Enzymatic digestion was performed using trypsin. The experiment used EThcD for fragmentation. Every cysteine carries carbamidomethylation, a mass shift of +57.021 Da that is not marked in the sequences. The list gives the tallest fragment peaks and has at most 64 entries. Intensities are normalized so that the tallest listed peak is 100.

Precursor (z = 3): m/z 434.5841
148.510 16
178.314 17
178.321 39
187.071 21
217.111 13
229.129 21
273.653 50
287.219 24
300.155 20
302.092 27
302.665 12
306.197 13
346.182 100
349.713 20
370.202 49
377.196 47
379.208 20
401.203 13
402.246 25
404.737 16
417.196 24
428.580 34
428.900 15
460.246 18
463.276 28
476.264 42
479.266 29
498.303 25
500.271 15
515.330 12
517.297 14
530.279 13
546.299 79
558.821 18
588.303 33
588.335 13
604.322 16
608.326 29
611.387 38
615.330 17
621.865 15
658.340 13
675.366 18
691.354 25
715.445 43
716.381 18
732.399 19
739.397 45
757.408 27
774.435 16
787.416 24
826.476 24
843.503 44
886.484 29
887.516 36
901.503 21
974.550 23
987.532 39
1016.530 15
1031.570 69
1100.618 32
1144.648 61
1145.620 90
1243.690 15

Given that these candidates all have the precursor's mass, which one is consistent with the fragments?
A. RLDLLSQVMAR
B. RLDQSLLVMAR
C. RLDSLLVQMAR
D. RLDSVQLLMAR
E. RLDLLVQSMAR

Option: A; peptide: RLDLLSQVMAR.

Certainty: secure
Matched peaks:
- y3, 377.20
- y4, 476.26
- y5, 604.32
- y5(2+), 302.67
- y6, 691.35
- y6(2+), 346.18
- z4, 460.25
- z5, 588.30
- z8, 901.50
- z9, 1016.53
- b4, 498.30
- b5, 611.39
- b5(2+), 306.20
- b6(2+), 349.71
- b7, 826.48
- b8(2+), 463.28
- c2, 287.22
- c3, 402.25
- c4, 515.33
- c6, 715.45
- c7, 843.50
- c10, 1144.65
- y2-NH3, 229.13
- y7-NH3, 787.42
- b7-H2O(2+), 404.74
- precursor-H2O(3+), 428.58
Likely also present: ADLTVASVLSGNR/3 at m/z 434.91, with b2 187.07, b3 300.16, b4 401.20, b5 500.27, y5 546.30, b7 658.34, y7 732.40, b8 757.41